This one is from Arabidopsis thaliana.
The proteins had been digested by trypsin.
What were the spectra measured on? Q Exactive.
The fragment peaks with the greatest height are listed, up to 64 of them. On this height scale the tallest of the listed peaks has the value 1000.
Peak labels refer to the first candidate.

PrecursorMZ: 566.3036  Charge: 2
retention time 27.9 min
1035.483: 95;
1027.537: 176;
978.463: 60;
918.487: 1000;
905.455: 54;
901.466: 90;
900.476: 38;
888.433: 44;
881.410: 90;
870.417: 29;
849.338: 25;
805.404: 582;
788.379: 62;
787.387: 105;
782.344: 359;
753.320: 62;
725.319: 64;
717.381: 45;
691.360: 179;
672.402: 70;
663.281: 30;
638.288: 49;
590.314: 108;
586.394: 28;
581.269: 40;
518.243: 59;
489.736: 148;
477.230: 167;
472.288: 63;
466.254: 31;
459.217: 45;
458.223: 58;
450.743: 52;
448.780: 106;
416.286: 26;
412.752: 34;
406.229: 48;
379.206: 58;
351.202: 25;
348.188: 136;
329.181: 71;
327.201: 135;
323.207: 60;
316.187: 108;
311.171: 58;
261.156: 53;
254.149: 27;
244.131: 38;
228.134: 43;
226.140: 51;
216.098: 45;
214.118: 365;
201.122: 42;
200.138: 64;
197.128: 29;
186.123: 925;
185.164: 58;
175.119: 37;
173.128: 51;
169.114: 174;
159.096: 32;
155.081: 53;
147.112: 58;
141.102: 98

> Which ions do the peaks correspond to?
147.112 is y1 +K | 261.156 is y2 +N | 348.188 is y3 +S | 477.230 is y4 +E | 590.314 is y5 +I | 691.360 is y6 +T | 805.404 is y7 +N | 918.487 is y8 +I | 214.118 is b2 +NV | 327.201 is b3 +I | 244.131 is y2-NH3 | 459.217 is y4-H2O | 787.387 is y7-H2O | 788.379 is y7-NH3 | 900.476 is y8-H2O | 901.466 is y8-NH3 | 450.743 is y8-H2O++ | 186.123 is a2 | 200.138 is internal IN-CO | 216.098 is internal NT | 228.134 is internal IN | 311.171 is internal INT-H2O | 329.181 is internal INT | 458.223 is internal NTIE

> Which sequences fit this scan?
NVINTIESNK
Probability: 99%

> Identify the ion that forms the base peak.
The peak at m/z 918.487 comes from y8, that is, the last 8 residues (INTIESNK), charge 1+.

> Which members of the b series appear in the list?
b2 and b3.